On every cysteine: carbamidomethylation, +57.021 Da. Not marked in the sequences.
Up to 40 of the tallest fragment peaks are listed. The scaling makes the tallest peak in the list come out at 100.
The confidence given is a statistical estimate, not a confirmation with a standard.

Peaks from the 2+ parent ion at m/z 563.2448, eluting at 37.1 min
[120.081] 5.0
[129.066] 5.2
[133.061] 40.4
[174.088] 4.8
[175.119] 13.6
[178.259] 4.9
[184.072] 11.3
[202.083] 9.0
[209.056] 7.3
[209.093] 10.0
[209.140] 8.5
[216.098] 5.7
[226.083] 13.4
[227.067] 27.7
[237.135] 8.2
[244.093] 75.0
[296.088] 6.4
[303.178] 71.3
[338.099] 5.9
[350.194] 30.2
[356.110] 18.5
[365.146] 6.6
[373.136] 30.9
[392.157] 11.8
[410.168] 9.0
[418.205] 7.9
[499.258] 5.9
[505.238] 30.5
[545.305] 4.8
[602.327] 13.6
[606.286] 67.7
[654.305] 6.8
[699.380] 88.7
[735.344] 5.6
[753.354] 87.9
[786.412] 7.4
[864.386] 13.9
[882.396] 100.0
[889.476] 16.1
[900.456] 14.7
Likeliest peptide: DQEFTSDQR
Estimated probability: 99%
PTMs: none
Formula: C45H68N14O20
Intensity explained: 63%
Protein's organism: Rhizobium etli
Residues the ladder does not order: D1-Q2
Annotation:
[120.081] 5.0 [Imm-F]
[129.066] 5.2 [none]
[133.061] 40.4 [none]
[174.088] 4.8 [none]
[175.119] 13.6 [y1]
[178.259] 4.9 [none]
[184.072] 11.3 [none]
[202.083] 9.0 [none]
[209.056] 7.3 [none]
[209.093] 10.0 [none]
[209.140] 8.5 [none]
[216.098] 5.7 [a2]
[226.083] 13.4 [b2-H2O]
[227.067] 27.7 [b2-NH3]
[237.135] 8.2 [none]
[244.093] 75.0 [b2]
[296.088] 6.4 [none]
[303.178] 71.3 [y2]
[338.099] 5.9 [none]
[350.194] 30.2 [none]
[356.110] 18.5 [b3-NH3]
[365.146] 6.6 [none]
[373.136] 30.9 [b3]
[392.157] 11.8 [none]
[410.168] 9.0 [none]
[418.205] 7.9 [y3]
[499.258] 5.9 [none]
[505.238] 30.5 [y4]
[545.305] 4.8 [none]
[602.327] 13.6 [none]
[606.286] 67.7 [y5]
[654.305] 6.8 [none]
[699.380] 88.7 [none]
[735.344] 5.6 [y6-H2O]
[753.354] 87.9 [y6]
[786.412] 7.4 [none]
[864.386] 13.9 [y7-H2O]
[882.396] 100.0 [y7]
[889.476] 16.1 [none]
[900.456] 14.7 [none]

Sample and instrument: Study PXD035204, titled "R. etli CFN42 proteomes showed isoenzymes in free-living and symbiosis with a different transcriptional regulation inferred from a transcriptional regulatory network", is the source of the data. This one is from Rhizobium etli CFN 42. Sample conditions: strain: CFN42; material: free-living cells; setting: free-living culture; time: 6 h growth; medium: minimal medium with ammonium chloride and succinate. Peptides were generated by digestion with trypsin. Setup: LTQ, HCD.